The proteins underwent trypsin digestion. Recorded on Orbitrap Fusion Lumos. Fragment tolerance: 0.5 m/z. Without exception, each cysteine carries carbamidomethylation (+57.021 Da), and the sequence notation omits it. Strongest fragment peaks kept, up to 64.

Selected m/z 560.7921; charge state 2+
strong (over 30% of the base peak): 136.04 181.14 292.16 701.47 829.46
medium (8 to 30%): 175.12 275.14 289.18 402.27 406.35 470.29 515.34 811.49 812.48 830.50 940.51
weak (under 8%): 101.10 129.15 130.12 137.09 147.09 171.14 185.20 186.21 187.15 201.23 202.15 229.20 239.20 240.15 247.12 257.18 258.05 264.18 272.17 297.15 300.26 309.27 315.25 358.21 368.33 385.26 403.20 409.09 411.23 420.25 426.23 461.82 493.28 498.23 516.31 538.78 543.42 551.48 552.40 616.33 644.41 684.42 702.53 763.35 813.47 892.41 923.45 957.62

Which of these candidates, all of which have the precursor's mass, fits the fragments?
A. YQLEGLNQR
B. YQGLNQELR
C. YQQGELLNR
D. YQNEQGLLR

The answer is YQQGELLNR, option C.

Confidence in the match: 99%
Ion assignments: y1 175.12, a2 264.18, y2-NH3 272.17, b2-NH3 275.14, y2 289.18, b2 292.16, y3-NH3 385.26, y3 402.27, y7-H2O++ 406.35, b3 420.25, y8-H2O++ 470.29, y4-NH3 498.23, y4 515.34, y4 13C 516.31, y5 644.41, y6-NH3 684.42, y6 701.47, y6 13C 702.53, y7-H2O 811.49, y7-NH3 812.48, y7-NH3 13C 813.47, y7 829.46, y7 13C 830.50, y8-NH3 940.51, y8 957.62